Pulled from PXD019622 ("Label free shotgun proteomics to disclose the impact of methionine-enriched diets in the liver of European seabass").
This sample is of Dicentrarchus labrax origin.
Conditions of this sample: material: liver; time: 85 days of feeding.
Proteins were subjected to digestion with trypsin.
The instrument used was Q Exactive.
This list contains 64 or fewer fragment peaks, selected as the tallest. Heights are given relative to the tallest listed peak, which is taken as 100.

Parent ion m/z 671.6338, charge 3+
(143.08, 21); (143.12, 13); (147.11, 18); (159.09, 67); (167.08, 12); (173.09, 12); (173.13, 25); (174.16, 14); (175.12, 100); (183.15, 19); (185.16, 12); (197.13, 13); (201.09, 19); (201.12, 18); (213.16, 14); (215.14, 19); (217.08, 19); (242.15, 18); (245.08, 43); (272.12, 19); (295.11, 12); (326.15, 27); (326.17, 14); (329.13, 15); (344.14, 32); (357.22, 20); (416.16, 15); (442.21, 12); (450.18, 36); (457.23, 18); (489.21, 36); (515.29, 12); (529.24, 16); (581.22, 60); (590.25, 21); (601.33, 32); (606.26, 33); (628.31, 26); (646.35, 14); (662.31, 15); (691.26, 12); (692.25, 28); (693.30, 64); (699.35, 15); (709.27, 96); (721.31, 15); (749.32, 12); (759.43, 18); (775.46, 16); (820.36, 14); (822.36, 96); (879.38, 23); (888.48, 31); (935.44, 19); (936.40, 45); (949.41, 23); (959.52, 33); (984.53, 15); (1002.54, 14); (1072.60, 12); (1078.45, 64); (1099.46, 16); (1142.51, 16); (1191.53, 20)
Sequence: TSHYPYAEEILQMC(cam)DR - firm
Chemical formula: C86H129N23O29S2
Precursor mass error: +1.4 ppm
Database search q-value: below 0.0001
Measured neutral mass: 2011.880 Da
Stretches of unproven order: T1-H3, P5-Y6, C14-D15
Marked peaks: y1+ 175.12, b3+ 326.15, y3+ 450.18, b4+ 489.21, y4+ 581.22, int(PYAEE) 590.25, y5-H2O+ 691.26, y5-NH3+ 692.25, y5+ 709.27, b6+ 749.32, b7+ 820.36, y6+ 822.36, y7+ 935.44, b8+ 949.41, b9+ 1078.45, b10+ 1191.53